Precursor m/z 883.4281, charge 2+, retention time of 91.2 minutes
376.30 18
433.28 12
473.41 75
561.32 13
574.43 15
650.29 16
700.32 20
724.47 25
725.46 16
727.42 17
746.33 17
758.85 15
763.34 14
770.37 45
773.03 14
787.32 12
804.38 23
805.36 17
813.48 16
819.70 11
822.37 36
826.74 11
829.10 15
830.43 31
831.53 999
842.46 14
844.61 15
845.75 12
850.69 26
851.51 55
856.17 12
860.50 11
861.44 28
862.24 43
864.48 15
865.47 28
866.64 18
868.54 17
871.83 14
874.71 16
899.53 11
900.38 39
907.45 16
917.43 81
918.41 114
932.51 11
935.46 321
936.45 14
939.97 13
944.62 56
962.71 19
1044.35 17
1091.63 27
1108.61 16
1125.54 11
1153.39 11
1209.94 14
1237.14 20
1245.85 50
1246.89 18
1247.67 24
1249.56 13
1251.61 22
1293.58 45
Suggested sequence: GDLNDC[+57.0215]FIPC[+57.0215]TPK[+229.1629]
Estimated confidence: 99%
Lower-ranked matches: nothing close
PTMs: carbamidomethylation on C6, carbamidomethylation on C10 and a TMT 6/10/11-plex tag on K13; Calculated mass: 1764.8378 Da; Matched intensity: 65%; From protein: C-1-tetrahydrofolate synthase, cytoplasmic (MTHFD1, P11586); Position in protein: 138-150; Taxon: Homo sapiens
Peak labels:
831.53  y5
935.46  b8
918.41  b8-NH3
917.43  b8-H2O
473.41  y2
944.62  y6
1293.58  b11
822.37  b7
1091.63  y7
804.38  b7-H2O
1251.61  y8
936.45  b8 isotope

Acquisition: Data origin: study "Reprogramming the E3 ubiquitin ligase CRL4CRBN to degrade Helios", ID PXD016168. In terms of species, the sample is from Homo sapiens. Sample conditions: run type: fraction series; strain: Jurkat; material: cells; health: T-cell acute lymphoblastic leukemia cell line; time: 4 hours; tmt channels: vehicle (DMSO) x3, ALV1 1 µM, ALV2 1 µM; fraction: 9. The digest was prepared with trypsin. Data were collected with CID fragmentation on Orbitrap Fusion Lumos. Low-resolution MS/MS; allow 0.5 m/z on fragment masses.